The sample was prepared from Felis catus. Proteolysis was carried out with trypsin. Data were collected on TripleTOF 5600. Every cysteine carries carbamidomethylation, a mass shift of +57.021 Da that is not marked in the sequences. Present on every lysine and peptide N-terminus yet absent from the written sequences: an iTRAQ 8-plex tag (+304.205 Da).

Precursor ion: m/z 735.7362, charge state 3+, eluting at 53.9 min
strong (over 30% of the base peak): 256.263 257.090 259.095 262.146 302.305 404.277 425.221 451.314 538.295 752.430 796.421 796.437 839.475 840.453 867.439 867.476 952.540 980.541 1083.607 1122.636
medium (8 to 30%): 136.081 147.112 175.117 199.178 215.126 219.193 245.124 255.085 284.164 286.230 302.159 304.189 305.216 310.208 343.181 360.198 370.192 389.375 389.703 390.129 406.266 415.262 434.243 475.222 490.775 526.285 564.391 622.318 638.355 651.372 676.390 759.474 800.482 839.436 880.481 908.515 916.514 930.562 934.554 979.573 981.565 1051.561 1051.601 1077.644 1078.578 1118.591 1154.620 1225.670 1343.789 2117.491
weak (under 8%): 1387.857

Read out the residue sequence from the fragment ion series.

From precursor m/z 735.7362 and charge 3+, the neutral mass comes to 2204.187 Da.

Start at 19.018 (water plus a proton) and follow the y series from the C-terminus:
y1 175.117: +156.099 = R
y2 262.146: +87.029 = S
y3 425.221: +163.075 = Y
y4 538.295: +113.074 = L/I
y5 651.372: +113.077 = L/I
y6 752.430: +101.058 = T
y7 839.475: +87.045 = S
y8 952.540: +113.065 = L/I
y10 1154.620: +202.080 = a gap, perhaps A + M, or T + T
y11 1225.670: +71.050 = A
Spacing between the final y ion and MH+: 979.52 = a gap of unknown composition

Reading from the N-terminal end, the b series starts at a proton (1.007):
b1 406.266: +405.259 = T with the terminal +304.21
b3 638.355: +232.089 = a gap, perhaps M + T
b5 796.421: +158.066 = a gap, perhaps A + S, or G + T
b6 867.439: +71.018 = A
b7 980.541: +113.102 = L/I
b8 1051.561: +71.020 = A

These steps get as far as T[gap 232.089][gap 158.066]ALA[gap 202.080]LSTLLYSR, leaving the gaps open. Any L could be I.

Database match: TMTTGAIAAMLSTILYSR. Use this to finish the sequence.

- MT: calculated 232.088, observed 232.089
- TG: calculated 158.069, observed 158.066
- AM: calculated 202.078, observed 202.080
Whole peptide: calculated 2204.185 Da, measured 2204.187.

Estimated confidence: 99%
Fragment annotation:
| m/z | ion |
|---|---|
| 175.117 | y1 |
| 262.146 | y2 |
| 425.221 | y3 |
| 538.295 | y4 |
| 651.372 | y5 |
| 752.430 | y6 |
| 839.475 | y7 |
| 952.540 | y8 |
| 1083.607 | y9 |
| 1154.620 | y10 |
| 1225.670 | y11 |
| 406.266 | b1 |
| 638.355 | b3 |
| 796.421 | b5 |
| 867.439 | b6 |
| 980.541 | b7 |
| 1051.561 | b8 |
| 245.124 | y2-NH3 |
| 934.554 | y8-H2O |